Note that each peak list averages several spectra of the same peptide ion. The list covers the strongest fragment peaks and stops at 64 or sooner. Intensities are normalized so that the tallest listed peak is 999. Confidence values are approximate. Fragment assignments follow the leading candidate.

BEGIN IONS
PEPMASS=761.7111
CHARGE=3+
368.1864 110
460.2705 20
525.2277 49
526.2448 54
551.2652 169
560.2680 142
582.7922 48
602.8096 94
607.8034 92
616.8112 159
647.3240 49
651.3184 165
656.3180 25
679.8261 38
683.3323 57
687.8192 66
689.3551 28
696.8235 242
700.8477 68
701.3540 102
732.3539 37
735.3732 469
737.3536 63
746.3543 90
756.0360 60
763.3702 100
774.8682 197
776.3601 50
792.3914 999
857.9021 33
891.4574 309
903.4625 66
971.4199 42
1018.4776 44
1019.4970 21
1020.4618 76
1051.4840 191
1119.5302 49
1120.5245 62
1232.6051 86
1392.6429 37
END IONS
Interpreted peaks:
735.3732: y6
368.1864: y6++
792.3914: y7 +G
891.4574: y8 +V
1051.4840: y9 +C(cam)
526.2448: y9++
582.7922: y10++ +L
689.3551: b8
903.4625: b10 +DV
1018.4776: b11 +D
1119.5302: b12 +T
560.2680: b12++
1232.6051: b13 +L
616.8112: b13++
1392.6429: b14 +C(cam)
696.8235: b14++
746.3543: b15++ +V
774.8682: b16++ +G
551.2652: b12-H2O++
607.8034: b13-H2O++
687.8192: b14-H2O++
737.3536: b15-H2O++
857.9021: b18-H2O++
756.0360: p-NH3+++
1019.4970: b11 iso1
1120.5245: b12 iso1
Top candidate: LGVHGPGADVDTLC(cam)VGPSYVNR (90%)
Chemical formula: C98H155N29O32S | Residues whose order the peaks leave open: L1-A8, D9-V10, P17-R22

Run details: Species: Zea mays. Fragmentation: CID.